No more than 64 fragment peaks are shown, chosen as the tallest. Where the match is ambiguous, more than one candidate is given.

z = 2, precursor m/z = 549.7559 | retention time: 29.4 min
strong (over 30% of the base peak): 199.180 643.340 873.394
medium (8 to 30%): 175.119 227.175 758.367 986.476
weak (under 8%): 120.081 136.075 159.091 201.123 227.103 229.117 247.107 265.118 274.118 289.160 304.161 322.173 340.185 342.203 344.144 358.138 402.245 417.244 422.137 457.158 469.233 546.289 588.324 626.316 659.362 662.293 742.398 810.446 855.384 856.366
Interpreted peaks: immonium Y at 136.08, immonium W at 159.09, y1 at 175.12, a2 at 265.12, y2 at 289.16, y3 at 402.25, b3-H2O at 422.14, y4 at 588.32, y5 at 659.36, y6-CH4SO at 742.40
Leading candidate: EYM(+15.99)AWLNR
Conf.: 0.90
PTMs: oxidation on M3; Elemental formula: C49H71N13O14S; Calculated monoisotopic mass: 1097.4964 Da; Explained intensity: 13%; Bonds covered: 5 of 7; Precursor neutral mass: 1097.497 Da

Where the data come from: Digestion enzyme: trypsin. Mass spectrometer Q Exactive, fragmentation HCD.